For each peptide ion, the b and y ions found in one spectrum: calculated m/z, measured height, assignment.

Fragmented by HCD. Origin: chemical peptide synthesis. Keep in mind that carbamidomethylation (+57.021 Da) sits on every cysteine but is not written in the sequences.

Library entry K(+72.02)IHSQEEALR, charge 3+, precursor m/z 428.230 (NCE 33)
175.119 : 0.741 = y_1 | 180.124 : 0.020 = y_3++ | 226.137 : 0.070 = b_3++
269.653 : 0.030 = b_4++ | 288.203 : 0.381 = y_2 | 314.207 : 0.061 = b_2
333.682 : 0.112 = b_5++ | 359.240 : 1.000 = y_3 | 398.203 : 0.084 = b_6++
451.266 : 0.536 = b_3 | 462.725 : 0.011 = b_7++ | 485.241 : 0.151 = y_8++
488.283 : 0.733 = y_4 | 538.298 : 0.141 = b_4 | 541.783 : 0.016 = y_9++
617.325 : 0.442 = y_5 | 666.357 : 0.173 = b_5 | 745.384 : 0.082 = y_6
795.400 : 0.138 = b_6 | 832.416 : 0.269 = y_7 | 924.442 : 0.024 = b_7

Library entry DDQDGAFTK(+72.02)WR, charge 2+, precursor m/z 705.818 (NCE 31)
175.119 : 1.000 = y_1 | 231.061 : 0.082 = b_2 | 359.120 : 0.106 = b_3
361.198 : 0.146 = y_2 | 405.219 : 0.041 = y_5++ | 469.248 : 0.084 = y_7++
561.314 : 0.070 = y_3 | 648.304 : 0.029 = y_10++ | 662.362 : 0.313 = y_4
749.274 : 0.003 = b_7 | 809.430 : 0.218 = y_5 | 850.321 : 0.012 = b_8
880.468 : 0.077 = y_6 | 937.489 : 0.216 = y_7 | 1052.516 : 0.152 = y_8
1236.517 : 0.006 = b_10

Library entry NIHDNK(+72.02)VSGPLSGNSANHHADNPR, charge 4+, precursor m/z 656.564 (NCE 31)
175.119 : 0.225 = y_1 | 228.134 : 0.100 = b_2 | 272.172 : 0.233 = y_2
365.193 : 0.042 = b_3 | 386.215 : 0.267 = y_3 | 397.693 : 0.497 = b_6++
447.227 : 0.021 = b_7++ | 480.220 : 0.075 = b_4 | 480.723 : 0.053 = y_8++
490.743 : 0.110 = b_8++ | 501.242 : 0.040 = y_4 | 519.254 : 0.100 = b_9++
529.585 : 0.203 = y_15+++ | 548.593 : 0.279 = y_16+++ | 559.758 : 0.131 = y_10++
567.781 : 0.152 = b_10++ | 572.279 : 0.133 = y_5 | 593.287 : 0.218 = b_17+++
594.263 : 0.277 = b_5 | 616.779 : 0.087 = y_11++ | 624.323 : 0.025 = b_11++
645.290 : 0.381 = y_12++ | 688.806 : 0.740 = y_13++ | 708.339 : 0.076 = b_20+++
709.338 : 0.181 = y_6 | 715.346 : 0.077 = y_20+++ | 745.348 : 0.349 = y_14++
793.875 : 0.108 = y_15++ | 794.379 : 1.000 = b_6 | 822.385 : 0.219 = y_16++
832.405 : 0.015 = b_16++ | 846.397 : 0.151 = y_7 | 865.901 : 0.739 = y_17++
893.448 : 0.324 = b_7 | 915.435 : 0.074 = y_18++ | 960.439 : 0.014 = y_8
1031.477 : 0.130 = y_9 | 1037.501 : 0.233 = b_9 | 1232.552 : 0.021 = y_11
1289.573 : 0.018 = y_12 | 1376.605 : 0.155 = y_13 | 1586.742 : 0.016 = y_15